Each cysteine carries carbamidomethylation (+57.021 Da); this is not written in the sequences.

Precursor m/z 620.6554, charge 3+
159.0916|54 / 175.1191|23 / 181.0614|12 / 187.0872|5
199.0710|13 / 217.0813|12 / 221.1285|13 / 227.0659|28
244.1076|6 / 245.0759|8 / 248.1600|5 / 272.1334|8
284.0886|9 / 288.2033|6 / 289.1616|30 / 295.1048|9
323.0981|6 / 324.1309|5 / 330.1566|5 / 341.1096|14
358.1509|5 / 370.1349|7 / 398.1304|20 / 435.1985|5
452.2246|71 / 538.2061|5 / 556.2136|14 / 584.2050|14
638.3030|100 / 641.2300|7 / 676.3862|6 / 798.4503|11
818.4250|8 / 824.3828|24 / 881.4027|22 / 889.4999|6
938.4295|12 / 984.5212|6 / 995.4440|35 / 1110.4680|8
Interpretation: LQDQHVSYGGVTDVITK - 60%
Ion assignments:
y2 248.16
y6 676.39
y9 889.50
Apparently also in the isolation window: EDGGGWWYNR (2+), giving y1 175.12, b2 245.08, y2 289.16, y3 452.22, y4 638.30, y5 824.38, y6 881.40, y7 938.43, y8 995.44, y9 1110.47

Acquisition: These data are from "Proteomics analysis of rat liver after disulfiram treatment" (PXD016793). Derived from Rattus norvegicus. Sample conditions: strain: Sprague-Dawley; material: liver; treatment: none (standard diet alone); dose: 0 mg/kg body weight; medium: standard diet; time: 12 weeks. Enzyme: trypsin. Recorded with HCD fragmentation (instrument: Q Exactive).